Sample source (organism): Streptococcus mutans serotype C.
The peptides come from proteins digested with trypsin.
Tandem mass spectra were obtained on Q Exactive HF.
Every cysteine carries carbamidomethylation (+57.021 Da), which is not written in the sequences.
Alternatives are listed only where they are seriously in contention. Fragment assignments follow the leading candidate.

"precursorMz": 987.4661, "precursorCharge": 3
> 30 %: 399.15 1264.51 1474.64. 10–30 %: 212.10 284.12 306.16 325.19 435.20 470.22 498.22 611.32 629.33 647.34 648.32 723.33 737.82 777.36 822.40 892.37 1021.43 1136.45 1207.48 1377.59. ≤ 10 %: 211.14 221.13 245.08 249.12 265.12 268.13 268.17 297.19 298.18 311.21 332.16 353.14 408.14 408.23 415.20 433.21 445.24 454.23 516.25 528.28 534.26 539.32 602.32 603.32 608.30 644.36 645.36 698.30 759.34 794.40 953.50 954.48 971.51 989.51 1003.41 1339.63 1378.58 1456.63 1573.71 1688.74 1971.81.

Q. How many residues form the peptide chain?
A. Residue count: 27.

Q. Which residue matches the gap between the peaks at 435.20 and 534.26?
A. Gap: 99.06 | Match: valine (V) | Residue mass: 99.07

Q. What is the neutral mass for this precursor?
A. 2959.376 Da, which is the difference m/z − 1.00728 multiplied by 3.

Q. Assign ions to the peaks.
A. 211.14 (int(LP)) | 212.10 (int(PN)) | 221.13 (a2) | 245.08 (int(DE)) | 249.12 (b2) | 268.17 (int(PLG)) | 284.12 (int(PAD)) | 306.16 (y2) | 325.19 (int(LPN)) | 332.16 (b3-H2O) | 399.15 (int(PADD)) | 433.21 (b4-H2O) | 435.20 (y3) | 454.23 (int(PLGAD)) | 534.26 (y4) | 608.30 (int(PNIPAD)) | 647.34 (b6-H2O) | 648.32 (y5) | 737.82 (y13++) | 759.34 (y6-H2O) | 777.36 (y6) | 892.37 (y7) | 971.51 (b9-H2O) | 989.51 (b9) | 1003.41 (y8-H2O) | 1021.43 (y8) | 1136.45 (y9) | 1207.48 (y10) | 1264.51 (y11) | 1377.59 (y12) | 1456.63 (y13-H2O) | 1474.64 (y13) | 1573.71 (y14) | 1688.74 (y15)

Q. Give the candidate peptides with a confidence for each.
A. TFTTTLPNIPADDVPLGADEDENVEMR
Confidence: 0.99

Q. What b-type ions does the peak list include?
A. b2 and b9.

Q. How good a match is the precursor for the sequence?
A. Expected m/z 987.4658; deviation +0.3 ppm.